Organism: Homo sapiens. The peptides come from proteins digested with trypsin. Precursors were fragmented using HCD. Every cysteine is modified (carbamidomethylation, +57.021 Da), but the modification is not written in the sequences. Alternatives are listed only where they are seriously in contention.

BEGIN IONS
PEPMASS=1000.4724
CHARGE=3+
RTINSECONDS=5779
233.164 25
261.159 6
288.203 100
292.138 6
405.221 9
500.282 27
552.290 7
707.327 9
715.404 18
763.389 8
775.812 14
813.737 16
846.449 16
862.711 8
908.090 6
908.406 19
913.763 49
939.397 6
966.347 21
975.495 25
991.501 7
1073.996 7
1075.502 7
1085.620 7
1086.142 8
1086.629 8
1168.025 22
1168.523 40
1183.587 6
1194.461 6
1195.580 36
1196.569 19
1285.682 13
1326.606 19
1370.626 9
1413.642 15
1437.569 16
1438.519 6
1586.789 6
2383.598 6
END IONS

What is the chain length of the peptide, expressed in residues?
27 amino acid residues.

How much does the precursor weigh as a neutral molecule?
2998.395 Da, where the mass equals 3 times (m/z − 1.00728).

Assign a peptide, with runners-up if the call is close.
1) FLPGHLGMGLVEGYDSMGYEMSKPDLR | near certain

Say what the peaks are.
233.164  a(2)
261.159  b(2)
288.203  y(2)
292.138  int. PGH
405.221  int. LPGH
500.282  y(4)
552.290  b(5)
707.327  y(12)^2
715.404  y(6)
846.449  y(7)
939.397  y(16)^2
975.495  y(8)
1073.996  y(19)^2
1168.025  y(21)^2
1168.523  y(21)^2 iso1
1195.580  y(10)
1326.606  y(11)
1413.642  y(12)
1586.789  b(15)

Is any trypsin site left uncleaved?
No, none.

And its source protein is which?
DNA topoisomerase 3-alpha (TOP3A, Q13472), residues 559 to 585.

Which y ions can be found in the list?
y2, y4, y6, y7, y8, y10, y11, y12, y16, y19 and y21.

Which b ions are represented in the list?
b2, b5 and b15.